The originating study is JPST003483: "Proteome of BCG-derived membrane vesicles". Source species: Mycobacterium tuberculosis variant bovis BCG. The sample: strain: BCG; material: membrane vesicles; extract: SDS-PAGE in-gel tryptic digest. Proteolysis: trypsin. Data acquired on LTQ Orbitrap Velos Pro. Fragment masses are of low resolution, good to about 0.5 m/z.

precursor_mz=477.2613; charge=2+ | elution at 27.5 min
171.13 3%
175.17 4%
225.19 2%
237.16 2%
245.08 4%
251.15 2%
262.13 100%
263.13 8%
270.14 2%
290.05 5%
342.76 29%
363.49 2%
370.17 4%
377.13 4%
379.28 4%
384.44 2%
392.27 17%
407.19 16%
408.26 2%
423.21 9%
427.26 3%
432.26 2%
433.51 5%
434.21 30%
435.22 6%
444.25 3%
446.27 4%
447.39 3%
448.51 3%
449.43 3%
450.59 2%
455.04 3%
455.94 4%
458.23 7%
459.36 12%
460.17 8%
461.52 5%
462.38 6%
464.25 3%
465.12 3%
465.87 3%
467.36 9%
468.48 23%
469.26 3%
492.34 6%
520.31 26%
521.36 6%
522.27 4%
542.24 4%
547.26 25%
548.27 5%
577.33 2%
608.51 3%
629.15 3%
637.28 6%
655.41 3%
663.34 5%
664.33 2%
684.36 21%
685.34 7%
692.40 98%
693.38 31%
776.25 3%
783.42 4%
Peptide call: GLVHIGDSR (0.99)
Modified residues: none; Calculated mass: 952.5090 Da; Mass error: -1.0 ppm; Backbone bonds with an ion: 7 of 8; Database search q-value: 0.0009; Species: Mycobacterium tuberculosis; Peptide ends: one end was not made by the enzyme; Order not shown by the fragments: G1-L2
Identified fragments: 175.17: y1, 262.13: y2, 377.13: y3, 434.21: y4, 547.26: y5, 684.36: y6, 342.76: y6^2, 783.42: y7, 392.27: y7^2, 171.13: b2, 270.14: b3, 407.19: b4, 520.31: b5, 577.33: b6, 692.40: b7, 245.08: y2-NH3, 492.34: a5, 468.48: p-H2O^2, 408.26: b4 iso1, 435.22: y4 iso1, 521.36: b5 iso1, 548.27: y5 iso1, 685.34: y6 iso1, 693.38: b7 iso1